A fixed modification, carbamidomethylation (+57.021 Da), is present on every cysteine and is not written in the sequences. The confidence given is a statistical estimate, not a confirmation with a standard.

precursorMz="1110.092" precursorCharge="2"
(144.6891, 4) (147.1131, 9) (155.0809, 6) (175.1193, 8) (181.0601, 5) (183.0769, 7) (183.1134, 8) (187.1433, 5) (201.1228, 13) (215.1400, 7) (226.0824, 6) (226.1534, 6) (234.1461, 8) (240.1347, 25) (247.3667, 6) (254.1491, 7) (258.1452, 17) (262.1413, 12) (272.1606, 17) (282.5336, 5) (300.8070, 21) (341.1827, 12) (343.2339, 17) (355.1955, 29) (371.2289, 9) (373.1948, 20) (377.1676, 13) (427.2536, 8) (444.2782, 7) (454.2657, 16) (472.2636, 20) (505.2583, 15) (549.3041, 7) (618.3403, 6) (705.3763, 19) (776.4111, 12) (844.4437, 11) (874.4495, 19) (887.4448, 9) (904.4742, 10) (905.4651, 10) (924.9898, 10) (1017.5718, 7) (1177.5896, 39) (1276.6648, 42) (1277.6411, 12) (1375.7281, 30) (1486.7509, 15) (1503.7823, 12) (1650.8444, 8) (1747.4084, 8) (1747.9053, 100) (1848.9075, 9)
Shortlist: {"VTGLTPFQVVCLQASLKDDK": "99%"}
Mods: only the fixed ones; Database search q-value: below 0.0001; Protein: Bile acid-CoA:amino acid N-acyltransferase (Baat, Q63276); Protein positions: 21-40; Neutral mass: 2218.169 Da
Annotation: 147.1131: y(1)+ | 183.1134: b(2)-H2O+ | 187.1433: int(LT-CO) | 201.1228: b(2)+ | 215.1400: int(LT) | 240.1347: b(3)-H2O+ | 254.1491: int(TGL-H2O) | 258.1452: b(3)+ | 262.1413: y(2)+ | 272.1606: int(TGL) | 343.2339: a(4)+ | 371.2289: b(4)+ | 377.1676: y(3)+ | 454.2657: b(5)-H2O+ | 505.2583: y(4)+ | 618.3403: y(5)+ | 705.3763: y(6)+ | 776.4111: y(7)+ | 844.4437: b(8)+ | 874.4495: y(15)++ | 887.4448: y(8)-NH3+ | 904.4742: y(8)+ | 924.9898: y(16)++ | 1017.5718: y(9)+ | 1177.5896: y(10)+ | 1276.6648: y(11)+ | 1375.7281: y(12)+ | 1486.7509: y(13)-NH3+ | 1503.7823: y(13)+ | 1650.8444: y(14)+ | 1747.9053: y(15)+

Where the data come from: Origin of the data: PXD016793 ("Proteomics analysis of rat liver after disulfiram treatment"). Source organism: Rattus norvegicus. Sample details: strain: Sprague-Dawley; material: liver; treatment: none (standard diet alone); dose: 0 mg/kg body weight; medium: standard diet; time: 12 weeks. The peptides result from digestion with trypsin. Fragmentation by HCD; spectra measured on Q Exactive.